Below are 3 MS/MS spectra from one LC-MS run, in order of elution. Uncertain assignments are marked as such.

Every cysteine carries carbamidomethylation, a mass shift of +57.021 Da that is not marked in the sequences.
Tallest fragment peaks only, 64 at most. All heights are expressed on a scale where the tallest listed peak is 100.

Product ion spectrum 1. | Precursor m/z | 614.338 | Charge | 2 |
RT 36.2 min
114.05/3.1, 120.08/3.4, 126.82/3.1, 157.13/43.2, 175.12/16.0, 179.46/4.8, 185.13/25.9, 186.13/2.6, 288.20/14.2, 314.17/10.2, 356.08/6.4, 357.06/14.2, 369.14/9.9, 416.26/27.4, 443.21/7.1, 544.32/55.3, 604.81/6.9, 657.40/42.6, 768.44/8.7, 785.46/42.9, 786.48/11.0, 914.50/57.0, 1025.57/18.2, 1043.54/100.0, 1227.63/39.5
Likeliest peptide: no peptide assigned
Precursor neutral mass: 1226.661 Da

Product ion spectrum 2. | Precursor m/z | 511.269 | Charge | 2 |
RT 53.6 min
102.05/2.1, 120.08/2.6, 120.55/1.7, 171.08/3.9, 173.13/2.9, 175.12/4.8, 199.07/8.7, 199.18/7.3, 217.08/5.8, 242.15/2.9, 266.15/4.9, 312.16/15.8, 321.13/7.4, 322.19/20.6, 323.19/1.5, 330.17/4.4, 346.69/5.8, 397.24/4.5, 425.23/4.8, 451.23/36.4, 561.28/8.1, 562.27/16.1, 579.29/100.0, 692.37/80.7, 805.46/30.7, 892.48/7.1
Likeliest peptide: SELPGVYTR (45%); or another sequence or form (55%)
Precursor neutral mass: 1020.523 Da
Fragment assignments: y6 692.37, y7 805.46, b3-18 312.16, b2-18 199.07, b2 217.08, y6^2 346.69, y1 175.12, b3 330.17, E immonium 102.05

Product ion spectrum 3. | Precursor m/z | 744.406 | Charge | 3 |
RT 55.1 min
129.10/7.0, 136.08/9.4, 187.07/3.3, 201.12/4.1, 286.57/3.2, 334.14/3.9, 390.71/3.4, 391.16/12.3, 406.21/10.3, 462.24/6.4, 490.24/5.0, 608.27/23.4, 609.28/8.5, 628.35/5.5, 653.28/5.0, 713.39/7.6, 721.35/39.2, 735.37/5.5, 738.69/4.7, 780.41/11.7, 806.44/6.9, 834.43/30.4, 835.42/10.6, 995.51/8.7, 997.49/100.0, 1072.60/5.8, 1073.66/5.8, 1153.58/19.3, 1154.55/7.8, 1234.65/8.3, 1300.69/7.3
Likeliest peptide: unknown
Precursor neutral mass: 2230.196 Da

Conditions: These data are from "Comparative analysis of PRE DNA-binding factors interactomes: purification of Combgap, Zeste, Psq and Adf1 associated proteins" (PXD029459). Sample species: Drosophila melanogaster. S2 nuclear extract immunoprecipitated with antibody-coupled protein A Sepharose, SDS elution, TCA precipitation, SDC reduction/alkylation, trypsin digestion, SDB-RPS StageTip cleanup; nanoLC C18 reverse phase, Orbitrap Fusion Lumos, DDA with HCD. Sample details: strain: S2 cells; material: nuclear extract; extract: immunoprecipitation eluate. Digestion was done with trypsin. Recorded on Orbitrap Fusion Lumos.